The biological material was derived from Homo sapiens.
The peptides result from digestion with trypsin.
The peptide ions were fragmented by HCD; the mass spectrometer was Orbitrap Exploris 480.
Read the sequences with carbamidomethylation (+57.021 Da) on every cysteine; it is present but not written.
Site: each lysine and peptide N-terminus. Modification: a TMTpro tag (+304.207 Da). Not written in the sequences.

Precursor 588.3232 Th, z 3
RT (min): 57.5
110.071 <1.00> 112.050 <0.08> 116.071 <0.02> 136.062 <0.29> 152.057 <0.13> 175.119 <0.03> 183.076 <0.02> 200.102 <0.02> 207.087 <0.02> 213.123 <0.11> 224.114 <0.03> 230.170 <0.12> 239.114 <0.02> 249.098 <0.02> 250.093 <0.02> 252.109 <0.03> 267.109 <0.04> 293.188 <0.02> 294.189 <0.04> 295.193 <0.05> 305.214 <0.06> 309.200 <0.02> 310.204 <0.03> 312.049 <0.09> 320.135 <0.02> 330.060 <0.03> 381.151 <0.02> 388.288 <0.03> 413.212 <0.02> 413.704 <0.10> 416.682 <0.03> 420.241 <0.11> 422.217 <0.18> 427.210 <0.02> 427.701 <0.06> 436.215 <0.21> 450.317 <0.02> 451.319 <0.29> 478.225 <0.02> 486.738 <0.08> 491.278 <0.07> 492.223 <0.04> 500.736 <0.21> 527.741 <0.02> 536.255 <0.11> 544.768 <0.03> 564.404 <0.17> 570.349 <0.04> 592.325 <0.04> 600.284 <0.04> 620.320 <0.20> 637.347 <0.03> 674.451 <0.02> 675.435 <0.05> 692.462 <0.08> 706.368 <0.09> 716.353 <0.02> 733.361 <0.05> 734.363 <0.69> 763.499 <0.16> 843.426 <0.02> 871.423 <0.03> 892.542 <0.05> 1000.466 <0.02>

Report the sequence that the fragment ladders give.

Neutral mass 1761.948 Da (precursor m/z 588.3232, 3+).

In the y series, reading runs from the C-terminus and begins at water plus a proton (19.018):
y1 451.319: +432.301 = K(+304.21)
y2 564.404: +113.085 = L/I
y3 692.462: +128.058 = Q
y4 763.499: +71.037 = A
y5 892.542: +129.043 = E
What remains between the final y ion and the whole peptide (MH+)? 870.41 = a stretch of undetermined residues

From a start of one proton (1.007), the b ions read from the N-terminal end:
b1 420.241: +419.234 = D with the terminal +304.21
b2 491.278: +71.037 = A
b3 620.320: +129.042 = E
b4 734.363: +114.043 = N
b5 871.423: +137.060 = H
b6 1000.466: +129.043 = E

The match is the peptide DAENHEAQLK. Its calculated mass is 1761.951 Da. The masses do not tell L from I, so that choice is not read from the ladders.

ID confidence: 99%
Peak annotations: y1 451.32; y2 564.40; y3 692.46; y4 763.50; y5 892.54; b1 420.24; b2 491.28; b3 620.32; b4 734.36; b5 871.42; b5²⁺ 436.22; b6 1000.47; b6²⁺ 500.74; b7²⁺ 536.26; b8²⁺ 600.28; y3-H2O 674.45; y3-NH3 675.44; b4-H2O 716.35; b5-H2O²⁺ 427.21; b5-NH3²⁺ 427.70; b6-NH3²⁺ 492.22; b7-NH3²⁺ 527.74; a3 592.33; a4 706.37; a5 843.43; internal-AQ 200.10; internal-NH-CO 224.11; internal-HE-CO 239.11; internal-HE-H2O 249.10; internal-NH 252.11; internal-HE 267.11; internal-ENH 381.15; imm. H 110.07; tag ion 305.21